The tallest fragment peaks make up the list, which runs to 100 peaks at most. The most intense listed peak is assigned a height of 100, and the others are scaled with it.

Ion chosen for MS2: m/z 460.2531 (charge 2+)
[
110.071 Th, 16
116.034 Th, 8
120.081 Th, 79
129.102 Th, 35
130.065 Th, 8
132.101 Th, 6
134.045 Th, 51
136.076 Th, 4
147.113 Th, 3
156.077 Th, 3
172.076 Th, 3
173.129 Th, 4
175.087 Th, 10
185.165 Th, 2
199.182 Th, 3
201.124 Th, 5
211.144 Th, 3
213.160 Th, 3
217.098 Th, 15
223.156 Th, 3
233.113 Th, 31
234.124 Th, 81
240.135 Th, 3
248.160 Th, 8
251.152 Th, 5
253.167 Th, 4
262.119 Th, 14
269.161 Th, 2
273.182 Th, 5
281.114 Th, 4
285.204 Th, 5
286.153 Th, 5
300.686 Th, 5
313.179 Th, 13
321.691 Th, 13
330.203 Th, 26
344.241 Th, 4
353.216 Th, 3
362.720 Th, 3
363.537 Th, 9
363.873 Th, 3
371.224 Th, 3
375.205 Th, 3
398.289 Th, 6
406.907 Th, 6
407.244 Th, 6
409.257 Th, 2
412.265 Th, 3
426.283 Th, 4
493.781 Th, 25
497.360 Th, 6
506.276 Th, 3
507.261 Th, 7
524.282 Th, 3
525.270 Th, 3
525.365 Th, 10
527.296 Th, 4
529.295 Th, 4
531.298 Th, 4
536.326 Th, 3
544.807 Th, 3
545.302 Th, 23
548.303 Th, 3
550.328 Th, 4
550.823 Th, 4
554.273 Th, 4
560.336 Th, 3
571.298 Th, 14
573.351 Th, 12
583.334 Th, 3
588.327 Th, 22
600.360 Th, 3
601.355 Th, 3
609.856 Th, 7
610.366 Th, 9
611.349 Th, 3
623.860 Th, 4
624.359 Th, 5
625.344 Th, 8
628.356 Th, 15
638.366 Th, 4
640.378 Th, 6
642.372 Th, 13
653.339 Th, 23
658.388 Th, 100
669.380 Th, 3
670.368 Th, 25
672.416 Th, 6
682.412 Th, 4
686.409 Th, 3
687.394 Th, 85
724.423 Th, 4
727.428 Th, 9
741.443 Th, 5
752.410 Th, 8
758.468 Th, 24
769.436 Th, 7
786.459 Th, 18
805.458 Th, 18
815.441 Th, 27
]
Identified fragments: y_1 +D at 134.05, y_2 +V at 233.11, y_5 +RGV at 545.30, y_6 +I at 658.39, y_7 +F at 805.46, b_2 +NF at 262.12, b_3 +I at 375.21, b_5 +RG at 588.33, b_6 +V at 687.39, b_7 +V at 786.46, y_1-H2O at 116.03, y_5-H2O at 527.30, y_6-H2O at 640.38, b_5-NH3 at 571.30, b_5-NH3^2 at 286.15, b_6-H2O at 669.38, b_6-NH3 at 670.37, b_7-NH3 at 769.44, a_2 at 234.12, a_7 at 758.47, internal RGVV at 412.27, internal IRGV at 426.28, imm(F) at 120.08
Potential peptides:
1. NFIRGVVD - very high, 99%
PTMs: none | Formula: C41H66N12O12 | Monoisotopic mass: 918.4923 Da | Explained intensity: 54% | Bond coverage: 6 of 7 | Residues the ladder does not order: R4-G5

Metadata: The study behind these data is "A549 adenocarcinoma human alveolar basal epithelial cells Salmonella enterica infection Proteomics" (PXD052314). Species in the dataset: Escherichia coli and Homo sapiens. The sample: strain: A549; material: cells. The workflow contained no protease digestion step. Precursors were fragmented using HCD; instrument: Orbitrap Exploris 480.